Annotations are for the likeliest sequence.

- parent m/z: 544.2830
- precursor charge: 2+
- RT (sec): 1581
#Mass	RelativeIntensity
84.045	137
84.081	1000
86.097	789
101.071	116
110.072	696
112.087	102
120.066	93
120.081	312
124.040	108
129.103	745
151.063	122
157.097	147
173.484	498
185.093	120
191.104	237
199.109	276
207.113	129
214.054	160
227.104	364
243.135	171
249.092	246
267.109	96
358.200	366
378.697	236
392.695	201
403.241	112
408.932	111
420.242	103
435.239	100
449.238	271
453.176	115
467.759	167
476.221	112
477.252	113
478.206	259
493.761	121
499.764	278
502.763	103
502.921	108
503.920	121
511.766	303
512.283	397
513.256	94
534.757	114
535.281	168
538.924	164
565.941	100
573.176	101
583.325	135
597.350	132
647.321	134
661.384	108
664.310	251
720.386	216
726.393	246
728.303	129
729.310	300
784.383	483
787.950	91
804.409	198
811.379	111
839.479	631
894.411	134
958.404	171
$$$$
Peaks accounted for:
y2 191.10
y5 597.35
y6 726.39
y7 839.48
y7^2 420.24
y8^2 493.76
b2 249.09
b5 647.32
b6 784.38
b6^2 392.70
b7^2 449.24
b8^2 499.76
b2-CH4SO 185.09
b5-CH4SO 583.33
b6-CH4SO 720.39
precursor-CH4SO^2 512.28
precursor-H2O^2 535.28
imm(E-H2O) 84.05
imm(L/I) 86.10
imm(H) 110.07
imm(R-NH3) 112.09
Suggested sequence: TM(+15.99)IERHLTA
Certainty: almost certain, 99%
Lower-ranked matches: n/a
Mods: oxidation on M2; Molecular formula: C45H78N14O15S; Error: +2.1 ppm; Matched intensity: 40%; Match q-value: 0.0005; Observed mass: 1086.551 Da

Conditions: The sample is from Homo sapiens. Conditions of this sample: run type: fraction series; strain: SK-N-MC expressing HLA-A*02:01; material: cells; health: Ewing sarcoma; treatment: interferon gamma; dose: 100 IU/mL; time: 24 h; extract: HLA class I peptides (bb7.2 immunoprecipitation); fraction: 4. Digestion protocol: none (no protease). Spectra were recorded on Orbitrap Fusion using HCD fragmentation.